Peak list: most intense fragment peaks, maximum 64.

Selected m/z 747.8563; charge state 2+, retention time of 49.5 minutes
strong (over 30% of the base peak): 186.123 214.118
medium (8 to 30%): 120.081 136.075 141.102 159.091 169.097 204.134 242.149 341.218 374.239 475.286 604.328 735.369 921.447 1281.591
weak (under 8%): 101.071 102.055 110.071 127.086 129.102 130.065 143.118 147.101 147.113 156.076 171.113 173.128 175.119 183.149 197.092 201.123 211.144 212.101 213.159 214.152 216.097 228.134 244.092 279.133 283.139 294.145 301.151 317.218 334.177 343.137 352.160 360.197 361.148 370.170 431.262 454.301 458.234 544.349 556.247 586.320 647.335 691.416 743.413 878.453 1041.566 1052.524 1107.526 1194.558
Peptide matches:
1. NVSSWWMETGLGK: very high, 99%
Modified residues: none
Error: +0.5 ppm
Intensity explained: 65%
Backbone bonds with an ion: 11 of 12
Neutral mass: 1493.698 Da
Labelled peaks:
a2	186.123
b2	214.118
y11	1281.591
y8	921.447
y7	735.369
y5	475.286
imm W	159.091
y2	204.134
y6	604.328
y4	374.239
y10	1194.558
y9	1107.526
b3	301.151
internal-GL-CO	143.118
b3-H2O	283.139
b4-H2O	370.170
y1-H2O	129.102
y1	147.113
b2-NH3	197.092
y3	317.218
internal-GL	171.113
internal-SSW-H2O	343.137
b5-H2O	556.247
internal-GLG	228.134
internal-SSW	361.148
y6-H2O	586.320
imm E	102.055

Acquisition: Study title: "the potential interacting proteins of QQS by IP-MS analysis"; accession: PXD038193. The sample originates from Arabidopsis thaliana. Conditions of this sample: material: anthers; time: flower stage 12-15; genotype: QQS overexpression (35S:QQS-GFP); extract: anti-GFP immunoprecipitation. Protein cleavage by trypsin. Fragmentation: HCD; instrument: LTQ.